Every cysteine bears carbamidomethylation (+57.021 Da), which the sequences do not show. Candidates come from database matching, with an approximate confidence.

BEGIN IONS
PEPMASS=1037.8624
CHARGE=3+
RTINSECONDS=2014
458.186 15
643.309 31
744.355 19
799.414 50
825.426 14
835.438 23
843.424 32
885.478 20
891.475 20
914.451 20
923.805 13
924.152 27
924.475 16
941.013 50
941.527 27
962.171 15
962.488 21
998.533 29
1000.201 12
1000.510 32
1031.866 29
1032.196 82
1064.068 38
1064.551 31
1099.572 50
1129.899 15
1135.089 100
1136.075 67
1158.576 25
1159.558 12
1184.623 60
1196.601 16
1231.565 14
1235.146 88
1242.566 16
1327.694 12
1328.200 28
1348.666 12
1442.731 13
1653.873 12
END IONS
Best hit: LNDDGKTVAAMDVLAPGIGEIIGGSQREER [0.45] / INDDGKTVAAMDVLAPGIGEIIGGSQREER [0.45]
Mass alone cannot separate the I and L versions.
Observed mass: 3110.565 Da
Explained peaks for the first candidate: 1135.09 = y22 2+, 1235.15 = y24 2+, 1032.20 = p-NH3 3+, 1184.62 = y23 2+, 1099.57 = y21 2+, 799.41 = y15 2+, 941.01 = y18 2+, 1064.07 = y20 2+, 843.42 = b8, 643.31 = b6, 1031.87 = p-H2O 3+, 998.53 = y19 2+, 1328.20 = y26 2+ iso1, 891.48 = b18 2+, 914.45 = b9, 744.36 = b7, 458.19 = b4, 1231.57 = b12, 825.43 = b8-H2O, 1442.73 = y28 2+, 1327.69 = y26 2+

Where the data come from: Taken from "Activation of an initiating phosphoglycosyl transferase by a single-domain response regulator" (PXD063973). The material is from Myxococcus xanthus DK 1622. The sample: strain: DK1622 background; material: cells. Protein cleavage by trypsin. Recorded with HCD fragmentation (instrument: Orbitrap Exploris 480).